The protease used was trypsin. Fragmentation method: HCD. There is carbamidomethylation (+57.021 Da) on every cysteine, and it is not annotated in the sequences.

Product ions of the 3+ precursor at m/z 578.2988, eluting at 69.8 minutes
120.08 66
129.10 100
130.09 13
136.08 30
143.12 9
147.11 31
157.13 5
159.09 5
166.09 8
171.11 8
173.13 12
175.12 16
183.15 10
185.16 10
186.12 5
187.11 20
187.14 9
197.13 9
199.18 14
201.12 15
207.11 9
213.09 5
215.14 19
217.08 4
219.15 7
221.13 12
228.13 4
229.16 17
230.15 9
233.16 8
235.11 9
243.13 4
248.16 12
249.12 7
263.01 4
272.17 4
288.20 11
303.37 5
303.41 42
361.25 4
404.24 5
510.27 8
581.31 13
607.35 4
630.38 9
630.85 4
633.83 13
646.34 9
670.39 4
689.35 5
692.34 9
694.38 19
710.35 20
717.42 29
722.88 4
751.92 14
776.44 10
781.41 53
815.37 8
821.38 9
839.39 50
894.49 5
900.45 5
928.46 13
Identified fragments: 147.11 y1 +K; 248.16 y2 +T; 361.25 y3 +L; 607.35 y5 +M(ox)V; 694.38 y6 +S; 781.41 y7 +S; 894.49 y8 +I; 510.27 b4; 581.31 b5 +A; 710.35 b6 +E; 839.39 b7 +E; 129.10 y1-H2O; 130.09 y1-NH3; 230.15 y2-H2O; 630.38 y6-CH4SO; 717.42 y7-CH4SO; 692.34 b6-H2O; 821.38 b7-H2O; 120.08 immonium F
Call: KSFFAEEISSM(ox)VLTK
Reliability: 0.99
Formula: C78H125N17O25S
Precursor error: -0.4 ppm
Share of listed intensity explained: 50%
Measured neutral mass: 1731.875 Da
Residues the ladder does not order: K1-F4, M11-V12